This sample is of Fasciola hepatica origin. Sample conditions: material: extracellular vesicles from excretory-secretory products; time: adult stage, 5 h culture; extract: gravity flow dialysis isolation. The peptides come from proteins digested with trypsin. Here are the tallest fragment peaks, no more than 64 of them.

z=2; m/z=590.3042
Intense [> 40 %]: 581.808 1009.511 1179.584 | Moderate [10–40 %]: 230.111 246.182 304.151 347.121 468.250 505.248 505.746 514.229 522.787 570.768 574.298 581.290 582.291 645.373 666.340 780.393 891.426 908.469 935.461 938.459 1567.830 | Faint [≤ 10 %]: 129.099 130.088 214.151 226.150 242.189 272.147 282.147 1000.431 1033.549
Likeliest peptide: GITQNM(+15.99)SSVVK
Certainty: confident
Could also be: none close
Elemental formula: C48H86N14O18S | Precursor mass error: -2.3 ppm | Bond coverage: 5 of 10 | Organism: Fasciola hepatica | Stretches of unproven order: G1-I2, M6-V9, V10-K11
Fragment ions: y2 = 246.182 | y6 = 666.340 | y7 = 780.393 | y8 = 908.469 | y9 = 1009.511 | y9 2+ = 505.248 | y1-NH3 = 130.088 | y8-NH3 = 891.426 | p-H2O 2+ = 581.290